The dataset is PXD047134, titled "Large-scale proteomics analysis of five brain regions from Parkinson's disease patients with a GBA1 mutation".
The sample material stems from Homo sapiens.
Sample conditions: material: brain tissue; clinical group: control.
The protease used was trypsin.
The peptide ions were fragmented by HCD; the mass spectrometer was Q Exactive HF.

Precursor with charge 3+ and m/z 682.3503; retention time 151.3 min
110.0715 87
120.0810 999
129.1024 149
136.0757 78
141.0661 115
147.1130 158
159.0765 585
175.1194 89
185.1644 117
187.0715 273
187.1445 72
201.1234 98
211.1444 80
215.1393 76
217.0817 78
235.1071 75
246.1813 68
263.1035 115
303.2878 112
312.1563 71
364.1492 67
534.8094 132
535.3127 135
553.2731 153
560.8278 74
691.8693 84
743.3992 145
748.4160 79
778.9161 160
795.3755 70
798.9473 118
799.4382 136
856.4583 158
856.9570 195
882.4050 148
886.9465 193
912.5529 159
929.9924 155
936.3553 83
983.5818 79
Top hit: DAFDTLFDHAPDKLNVVK, almost certain
Elemental formula: C93H141N23O29 | Mass error: +1.2 ppm | Intensity explained: 65% | Cleavages seen: 10 of 17 | From protein: Alpha-parvin (PARVA, Q9NVD7) | Protein's organism: Homo sapiens
Assigned peaks:
imm. H	110.0715
imm. F	120.0810
y1-H2O	129.1024
y1	147.1130
a2	159.0765
b2	187.0715
int TL-CO	187.1445
int TL	215.1393
int DT	217.0817
int FD-CO	235.1071
y2	246.1813
int FD	263.1035
int FDT	364.1492
y10²⁺	560.8278
y12²⁺	691.8693
y13²⁺	748.4160
y14²⁺	798.9473
y15²⁺	856.4583
y15²⁺ 13C	856.9570
y8	912.5529
y16²⁺	929.9924
y9	983.5818
Probable second peptide in the scan: VSENDFEDLLSNQGFSSR/3 at m/z 681.98, with y1 175.1194, y5 553.2731, y7 795.3755, y8 882.4050, b8 936.3553